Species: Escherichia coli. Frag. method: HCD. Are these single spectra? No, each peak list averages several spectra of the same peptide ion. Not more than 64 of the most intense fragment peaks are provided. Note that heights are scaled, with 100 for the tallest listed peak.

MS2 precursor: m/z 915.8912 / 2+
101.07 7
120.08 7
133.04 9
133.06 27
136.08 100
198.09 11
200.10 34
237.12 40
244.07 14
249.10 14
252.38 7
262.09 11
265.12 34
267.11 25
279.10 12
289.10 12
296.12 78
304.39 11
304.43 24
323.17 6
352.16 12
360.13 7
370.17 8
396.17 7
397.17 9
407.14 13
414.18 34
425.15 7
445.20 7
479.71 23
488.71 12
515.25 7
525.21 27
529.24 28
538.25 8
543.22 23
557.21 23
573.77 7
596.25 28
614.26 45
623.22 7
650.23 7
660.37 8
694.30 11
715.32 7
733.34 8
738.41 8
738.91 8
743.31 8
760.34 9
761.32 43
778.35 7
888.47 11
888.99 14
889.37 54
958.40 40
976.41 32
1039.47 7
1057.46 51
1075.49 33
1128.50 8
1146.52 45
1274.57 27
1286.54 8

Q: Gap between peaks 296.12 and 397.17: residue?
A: gap=101.05; residue=threonine (T); residue mass=101.05

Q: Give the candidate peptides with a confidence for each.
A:
1) EHFEAFQSVAQC(+57.02)TYN: confident

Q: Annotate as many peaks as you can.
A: {"133.06": "y(1)", "296.12": "y(2)", "397.17": "y(3)", "557.21": "y(4)", "267.11": "b(2)", "414.18": "b(3)", "543.22": "b(4)", "614.26": "b(5)", "761.32": "b(6)", "889.37": "b(7)", "445.20": "b(7)(2+)", "976.41": "b(8)", "488.71": "b(8)(2+)", "1075.49": "b(9)", "538.25": "b(9)(2+)", "1146.52": "b(10)", "573.77": "b(10)(2+)", "1274.57": "b(11)", "279.10": "y(2)-17", "249.10": "b(2)-18", "396.17": "b(3)-18", "525.21": "b(4)-18", "596.25": "b(5)-18", "743.31": "b(6)-18", "958.40": "b(8)-18", "479.71": "b(8)-18(2+)", "1057.46": "b(9)-18", "529.24": "b(9)-18(2+)", "1128.50": "b(10)-18", "733.34": "a(6)", "200.10": "AQ internal", "237.12": "TY-28 internal", "244.07": "C(+57.02)T-18 internal", "262.09": "C(+57.02)T internal", "265.12": "TY internal", "289.10": "QC(+57.02) internal", "360.13": "AQC(+57.02) internal", "407.14": "C(+57.02)TY-18 internal", "425.15": "C(+57.02)TY internal", "101.07": "imm. Q", "120.08": "imm. F", "133.04": "imm. C(cam)", "136.08": "imm. Y"}

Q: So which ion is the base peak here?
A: It is imm. Y at m/z 136.08: the immonium ion of tyrosine.